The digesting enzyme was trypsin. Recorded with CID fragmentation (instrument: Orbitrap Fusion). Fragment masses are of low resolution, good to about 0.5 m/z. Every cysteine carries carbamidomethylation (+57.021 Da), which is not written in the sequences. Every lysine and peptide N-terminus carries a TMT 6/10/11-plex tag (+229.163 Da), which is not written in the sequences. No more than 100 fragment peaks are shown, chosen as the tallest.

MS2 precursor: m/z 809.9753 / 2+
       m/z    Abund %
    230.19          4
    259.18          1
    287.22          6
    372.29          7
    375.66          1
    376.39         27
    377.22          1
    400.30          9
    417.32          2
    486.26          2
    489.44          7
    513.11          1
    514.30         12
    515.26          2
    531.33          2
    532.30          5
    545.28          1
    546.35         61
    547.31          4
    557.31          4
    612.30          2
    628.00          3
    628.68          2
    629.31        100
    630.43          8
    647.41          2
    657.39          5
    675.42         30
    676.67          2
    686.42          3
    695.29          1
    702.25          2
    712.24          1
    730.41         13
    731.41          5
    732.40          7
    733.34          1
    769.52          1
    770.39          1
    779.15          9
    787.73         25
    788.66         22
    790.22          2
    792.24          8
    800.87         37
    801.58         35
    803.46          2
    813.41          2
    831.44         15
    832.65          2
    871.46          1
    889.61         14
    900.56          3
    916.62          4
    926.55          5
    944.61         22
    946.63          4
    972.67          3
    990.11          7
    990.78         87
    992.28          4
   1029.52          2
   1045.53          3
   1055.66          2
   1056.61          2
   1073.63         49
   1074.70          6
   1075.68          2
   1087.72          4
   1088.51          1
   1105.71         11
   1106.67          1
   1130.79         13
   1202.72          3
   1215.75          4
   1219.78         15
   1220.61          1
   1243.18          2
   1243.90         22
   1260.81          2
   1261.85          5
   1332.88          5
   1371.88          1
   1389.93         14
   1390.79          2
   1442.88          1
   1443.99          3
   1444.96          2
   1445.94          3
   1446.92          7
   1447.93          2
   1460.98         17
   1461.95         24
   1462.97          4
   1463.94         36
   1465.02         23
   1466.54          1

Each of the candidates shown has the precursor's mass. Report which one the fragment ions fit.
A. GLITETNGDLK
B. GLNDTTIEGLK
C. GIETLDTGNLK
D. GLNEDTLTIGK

B, peptide GLNDTTIEGLK.

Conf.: firm
Fragment annotation:
287.22 b(1)
372.29 a(2)
376.39 y(1)
377.22 y(1) isotope
400.30 b(2)
486.26 a(3)
489.44 y(2)
514.30 b(3)
515.26 b(3) isotope
546.35 y(3)
547.31 y(3) isotope
612.30 b(4)-NH3
629.31 b(4)
630.43 b(4) isotope
657.39 y(4)-H2O
675.42 y(4)
730.41 b(5)
731.41 b(5) isotope
800.87 parent-H2O^2
803.46 a(6)
813.41 b(6)-H2O
831.44 b(6)
889.61 y(6)
916.62 a(7)
926.55 b(7)-H2O
944.61 b(7)
972.67 y(7)-H2O
990.78 y(7)
1045.53 a(8)
1073.63 b(8)
1074.70 b(8) isotope
1087.72 y(8)-H2O
1105.71 y(8)
1106.67 y(8) isotope
1130.79 b(9)
1202.72 y(9)-NH3
1215.75 a(10)
1219.78 y(9)
1220.61 y(9) isotope
1243.90 b(10)
1332.88 y(10)